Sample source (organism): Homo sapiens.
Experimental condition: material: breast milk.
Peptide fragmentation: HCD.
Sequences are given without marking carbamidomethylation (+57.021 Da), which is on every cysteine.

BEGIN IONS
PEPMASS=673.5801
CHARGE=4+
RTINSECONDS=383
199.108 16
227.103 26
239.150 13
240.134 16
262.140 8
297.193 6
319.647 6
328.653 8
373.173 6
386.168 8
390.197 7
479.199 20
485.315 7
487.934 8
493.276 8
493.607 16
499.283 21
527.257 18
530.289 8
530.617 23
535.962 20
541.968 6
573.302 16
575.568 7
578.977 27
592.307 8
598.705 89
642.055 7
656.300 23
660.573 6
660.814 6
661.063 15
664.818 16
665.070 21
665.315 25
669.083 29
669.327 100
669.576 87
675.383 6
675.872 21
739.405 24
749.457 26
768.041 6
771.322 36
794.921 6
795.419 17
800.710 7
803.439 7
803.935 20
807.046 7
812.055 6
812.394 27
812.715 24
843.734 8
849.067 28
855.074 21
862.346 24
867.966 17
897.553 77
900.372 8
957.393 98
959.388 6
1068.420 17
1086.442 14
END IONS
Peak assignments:
239.150	b2-18
240.134	b2-17
262.140	y2
319.647	y5-18(2+)
328.653	y5(2+)
373.173	y3-17
386.168	y6(2+)
390.197	y3
479.199	y8(2+)
493.276	b12(3+)
527.257	y4
535.962	b13(3+)
578.977	b14(3+)
656.300	y5
669.083	p-18(4+)
669.327	p-17(4+)
669.576	p-17(4+) 13C
675.383	b11(2+)
739.405	b12(2+)
768.041	b19(3+)
771.322	y6
794.921	b13-17(2+)
803.439	b13(2+)
812.394	y20(3+)
849.067	b21(3+)
855.074	y21(3+)
862.346	y14(2+)
867.966	b14(2+)
900.372	y7
957.393	y8
1068.420	y9-18
1086.442	y9
Best match: KQKVEKVKHEDQQQ[Deamidated]GEDEHQDK (90%); or KQKVEKVKHEDQQ[Deamidated]QGEDEHQDK (5%)
Too few site-determining ions to place the modification firmly.
Formula: C111H179N35O43; Error: +0.6 ppm; Explained intensity: 57%; Cleavages seen: 14 of 21; From protein: Beta-casein (CSN2, P05814); Protein's organism: Homo sapiens; Neutral mass: 2690.291 Da